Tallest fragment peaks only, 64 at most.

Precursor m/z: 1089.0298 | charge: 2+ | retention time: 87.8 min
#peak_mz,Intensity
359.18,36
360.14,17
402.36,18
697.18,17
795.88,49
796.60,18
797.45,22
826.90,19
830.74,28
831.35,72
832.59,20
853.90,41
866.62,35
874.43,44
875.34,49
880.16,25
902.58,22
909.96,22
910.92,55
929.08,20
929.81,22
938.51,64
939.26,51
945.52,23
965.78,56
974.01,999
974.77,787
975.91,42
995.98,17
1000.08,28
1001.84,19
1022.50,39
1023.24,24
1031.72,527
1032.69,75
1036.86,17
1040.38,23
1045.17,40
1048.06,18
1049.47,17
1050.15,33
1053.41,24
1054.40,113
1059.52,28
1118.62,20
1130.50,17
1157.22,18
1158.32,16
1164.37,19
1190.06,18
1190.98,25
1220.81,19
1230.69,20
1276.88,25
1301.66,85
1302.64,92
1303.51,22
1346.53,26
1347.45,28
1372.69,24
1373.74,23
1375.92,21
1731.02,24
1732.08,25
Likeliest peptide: DDGAAPGGFAPSFRGGFGRPVAA (confidence 90%)
Chemical formula: C97H141N29O29 | Monoisotopic mass: 2176.0450 Da | Explained intensity: 45% | From protein: Small ribosomal subunit protein eS10B (rps1002, O13614) | Protein positions: 125-147 | Neutral mass: 2176.045 Da | Residues the ladder does not order: P6-G7, G8-R14, G15-A23
Explained peaks: 797.45 y16++, 874.43 y18++, 909.96 y19++, 945.52 y20++, 974.01 y21++, 1031.72 y22++, 359.18 b4, 1346.53 b14, 1301.66 y13-NH3, 1372.69 y14-NH3, 1731.02 y18-NH3, 938.51 b11-H2O, 1373.74 y14-NH3 iso1, 1732.08 y18-NH3 iso1

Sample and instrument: The material is from Schizosaccharomyces pombe OY26. Conditions of this sample: strain: oy26; material: whole cell lysate; extract: in-gel digest with AspN. The digesting enzyme was Asp-N. Data were collected with CID fragmentation on LTQ Orbitrap Elite. Fragment masses are of low resolution, good to about 0.5 m/z.